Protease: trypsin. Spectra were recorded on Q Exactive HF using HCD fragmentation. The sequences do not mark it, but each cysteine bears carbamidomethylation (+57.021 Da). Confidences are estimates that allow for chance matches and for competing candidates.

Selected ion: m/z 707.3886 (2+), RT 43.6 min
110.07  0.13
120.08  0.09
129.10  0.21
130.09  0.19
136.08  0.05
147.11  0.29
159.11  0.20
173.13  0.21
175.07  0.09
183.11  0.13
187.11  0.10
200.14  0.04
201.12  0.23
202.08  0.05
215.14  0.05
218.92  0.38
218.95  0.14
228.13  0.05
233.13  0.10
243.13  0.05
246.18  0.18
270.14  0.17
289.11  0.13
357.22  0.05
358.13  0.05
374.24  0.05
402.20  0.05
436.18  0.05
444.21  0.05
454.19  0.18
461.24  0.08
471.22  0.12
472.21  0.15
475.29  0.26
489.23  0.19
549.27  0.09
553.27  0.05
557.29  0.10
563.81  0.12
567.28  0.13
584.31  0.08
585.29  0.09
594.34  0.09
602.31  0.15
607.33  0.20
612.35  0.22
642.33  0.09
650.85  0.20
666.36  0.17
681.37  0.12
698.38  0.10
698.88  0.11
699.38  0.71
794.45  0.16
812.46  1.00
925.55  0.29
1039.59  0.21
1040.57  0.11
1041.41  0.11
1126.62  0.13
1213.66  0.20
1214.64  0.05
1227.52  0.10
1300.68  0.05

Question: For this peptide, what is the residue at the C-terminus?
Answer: Residue: lysine (K).

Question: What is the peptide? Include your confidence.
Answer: LSSSNILSHTQVK
Probability correct: 0.99

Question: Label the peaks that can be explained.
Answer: 110.07 -> H immonium; 129.10 -> y1-H2O; 130.09 -> y1-NH3; 147.11 -> y1; 173.13 -> a2; 175.07 -> int(SS); 183.11 -> b2-H2O; 200.14 -> int(NI-CO); 201.12 -> b2; 202.08 -> int(SN); 228.13 -> int(NI); 246.18 -> y2; 270.14 -> b3-H2O; 289.11 -> int(SSN); 357.22 -> y3-NH3; 374.24 -> y3; 402.20 -> int(SSNI); 461.24 -> a5; 471.22 -> b5-H2O; 472.21 -> b5-NH3; 475.29 -> y4; 489.23 -> b5; 563.81 -> y10++; 584.31 -> b6-H2O; 585.29 -> b6-NH3; 594.34 -> y5-H2O; 602.31 -> b6; 607.33 -> y11++; 612.35 -> y5; 642.33 -> y12-NH3++; 650.85 -> y12++; 681.37 -> y6-H2O; 698.38 -> p-H2O++; 698.88 -> p-NH3++; 699.38 -> y6; 794.45 -> y7-H2O; 812.46 -> y7; 925.55 -> y8; 1039.59 -> y9; 1126.62 -> y10; 1213.66 -> y11; 1300.68 -> y12

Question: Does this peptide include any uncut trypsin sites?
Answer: Count: 0.

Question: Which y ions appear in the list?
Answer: y1, y2, y3, y4, y5, y6, y7, y8, y9, y10, y11 and y12.